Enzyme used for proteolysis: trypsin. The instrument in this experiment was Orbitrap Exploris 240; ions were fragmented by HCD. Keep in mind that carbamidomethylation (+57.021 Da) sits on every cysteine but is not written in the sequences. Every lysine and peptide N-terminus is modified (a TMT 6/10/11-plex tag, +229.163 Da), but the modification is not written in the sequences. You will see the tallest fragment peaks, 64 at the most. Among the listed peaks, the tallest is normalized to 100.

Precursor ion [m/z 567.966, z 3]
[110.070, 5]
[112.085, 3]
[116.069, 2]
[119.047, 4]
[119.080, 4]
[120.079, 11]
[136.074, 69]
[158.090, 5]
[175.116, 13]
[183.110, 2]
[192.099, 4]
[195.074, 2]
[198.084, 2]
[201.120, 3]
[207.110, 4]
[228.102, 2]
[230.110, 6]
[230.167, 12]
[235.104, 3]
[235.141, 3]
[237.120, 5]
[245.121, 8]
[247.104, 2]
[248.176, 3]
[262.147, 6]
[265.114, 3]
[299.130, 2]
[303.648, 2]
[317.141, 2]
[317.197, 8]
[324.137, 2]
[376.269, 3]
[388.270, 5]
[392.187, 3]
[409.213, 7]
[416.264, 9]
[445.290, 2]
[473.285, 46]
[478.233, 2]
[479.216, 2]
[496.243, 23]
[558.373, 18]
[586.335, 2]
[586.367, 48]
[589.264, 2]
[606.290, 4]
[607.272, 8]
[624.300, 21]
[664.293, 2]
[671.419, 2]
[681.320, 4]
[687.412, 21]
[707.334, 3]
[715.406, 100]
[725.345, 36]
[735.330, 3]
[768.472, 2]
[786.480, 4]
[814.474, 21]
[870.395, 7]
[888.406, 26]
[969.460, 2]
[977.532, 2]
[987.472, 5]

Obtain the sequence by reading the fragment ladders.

A neutral mass of 1700.876 Da follows from the precursor at m/z 567.966 with charge 3+.

From a start of water plus a proton (19.018), the y ions read from the C-terminal end:
y1 175.116: +156.098 = R
y2 262.147: +87.031 = S
y3 409.213: +147.066 = F
y4 496.243: +87.030 = S
y5 624.300: +128.057 = Q
y6 725.345: +101.045 = T
y7 888.406: +163.061 = Y
y8 987.472: +99.066 = V
Whole peptide (MH+) minus the last y ion: 714.41 = a gap, left open

Beginning at a proton (1.007), read the b ions from the N-terminus:
b1 317.197: +316.190 = S with the terminal +229.16
b2 416.264: +99.067 = V
b3 473.285: +57.021 = G
b4 586.367: +113.082 = L/I
b5 715.406: +129.039 = E
b6 814.474: +99.068 = V
b7 977.532: +163.058 = Y

The matched peptide reads SVGLEVYTQSFSR and has a calculated mass of 1700.894 Da. The mass differences alone cannot distinguish L from I.

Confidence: confident
Ion assignments: 112.09 [imm R-NH3]; 120.08 [imm F]; 136.07 [imm Y]; 158.09 [y1-NH3]; 175.12 [y1]; 207.11 [int(SF-CO)]; 230.11 [int(TQ)]; 230.17 [intact tag]; 235.10 [int(SF)]; 237.12 [int(YT-CO)]; 245.12 [y2-NH3]; 247.10 [int(YT-H2O)]; 262.15 [y2]; 265.11 [int(YT)]; 299.13 [int(TQS-H2O)]; 303.65 [y5-H2O++]; 317.14 [int(TQS)]; 317.20 [b1]; 388.27 [a2]; 392.19 [y3-NH3]; 409.21 [y3]; 416.26 [b2]; 445.29 [a3]; 473.29 [b3]; 478.23 [y4-H2O]; 479.22 [y4-NH3]; 496.24 [y4]; 558.37 [a4]; 586.37 [b4]; 606.29 [y5-H2O]; 607.27 [y5-NH3]; 624.30 [y5]; 687.41 [a5]; 707.33 [y6-H2O]; 715.41 [b5]; 725.35 [y6]; 786.48 [a6]; 814.47 [b6]; 870.40 [y7-H2O]; 888.41 [y7]; 969.46 [y8-H2O]; 977.53 [b7]; 987.47 [y8]